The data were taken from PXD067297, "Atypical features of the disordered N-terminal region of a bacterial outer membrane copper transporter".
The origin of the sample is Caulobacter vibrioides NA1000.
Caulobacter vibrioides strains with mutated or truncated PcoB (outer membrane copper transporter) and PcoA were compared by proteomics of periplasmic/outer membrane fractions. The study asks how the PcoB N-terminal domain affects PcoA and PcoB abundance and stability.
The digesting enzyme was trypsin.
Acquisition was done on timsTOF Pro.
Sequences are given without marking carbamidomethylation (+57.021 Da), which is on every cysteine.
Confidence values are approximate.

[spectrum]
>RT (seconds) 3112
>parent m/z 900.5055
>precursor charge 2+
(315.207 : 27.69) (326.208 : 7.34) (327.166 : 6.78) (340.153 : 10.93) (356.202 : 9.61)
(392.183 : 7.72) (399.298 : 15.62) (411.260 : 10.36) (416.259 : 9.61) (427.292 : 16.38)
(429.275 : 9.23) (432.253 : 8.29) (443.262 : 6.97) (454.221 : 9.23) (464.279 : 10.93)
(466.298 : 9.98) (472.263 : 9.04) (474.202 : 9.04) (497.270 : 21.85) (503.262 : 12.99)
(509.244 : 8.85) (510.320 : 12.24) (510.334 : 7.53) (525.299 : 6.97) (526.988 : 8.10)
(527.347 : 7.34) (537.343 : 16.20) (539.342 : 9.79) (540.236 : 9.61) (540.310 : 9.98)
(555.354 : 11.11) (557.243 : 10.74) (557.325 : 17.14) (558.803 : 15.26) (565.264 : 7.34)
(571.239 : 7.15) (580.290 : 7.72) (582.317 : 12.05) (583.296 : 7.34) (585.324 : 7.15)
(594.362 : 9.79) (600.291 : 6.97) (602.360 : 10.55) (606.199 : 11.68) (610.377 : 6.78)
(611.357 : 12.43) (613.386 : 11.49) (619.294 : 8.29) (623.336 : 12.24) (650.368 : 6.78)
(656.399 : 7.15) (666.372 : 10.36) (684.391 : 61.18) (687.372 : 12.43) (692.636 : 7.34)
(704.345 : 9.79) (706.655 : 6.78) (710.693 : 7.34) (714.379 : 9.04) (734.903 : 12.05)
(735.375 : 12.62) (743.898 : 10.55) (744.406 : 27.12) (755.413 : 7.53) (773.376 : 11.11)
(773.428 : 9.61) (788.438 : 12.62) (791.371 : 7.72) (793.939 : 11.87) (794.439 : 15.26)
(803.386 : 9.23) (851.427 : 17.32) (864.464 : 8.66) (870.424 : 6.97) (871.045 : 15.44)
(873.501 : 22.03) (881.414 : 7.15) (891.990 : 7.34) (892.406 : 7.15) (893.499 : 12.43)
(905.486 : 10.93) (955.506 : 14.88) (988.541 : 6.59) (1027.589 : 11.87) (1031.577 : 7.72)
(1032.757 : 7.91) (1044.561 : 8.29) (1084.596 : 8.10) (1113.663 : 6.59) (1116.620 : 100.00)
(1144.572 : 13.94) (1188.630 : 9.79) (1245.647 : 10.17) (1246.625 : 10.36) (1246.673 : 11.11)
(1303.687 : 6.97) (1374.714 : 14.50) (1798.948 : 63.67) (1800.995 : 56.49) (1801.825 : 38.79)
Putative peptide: TLVIGAEPFVNGVASAVR
Conf.: leaning, 70%
Alternatives: none
Observed mass: 1798.996 Da
Labelled peaks: a4 399.298, b4 427.292, y4 432.253, b5-H2O 466.298, b6-H2O 537.343, b6 555.354, y11²⁺ 558.803, y6-NH3 585.324, y6 602.360, y12²⁺ 623.336, a7 656.399, b7-H2O 666.372, b7 684.391, y14²⁺ 687.372, y15-H2O²⁺ 734.903, y15²⁺ 743.898, y8-H2O 755.413, y8 773.428, precursor-NH3²⁺ 891.990, b10 1027.589, y11 1116.620, y12 1245.647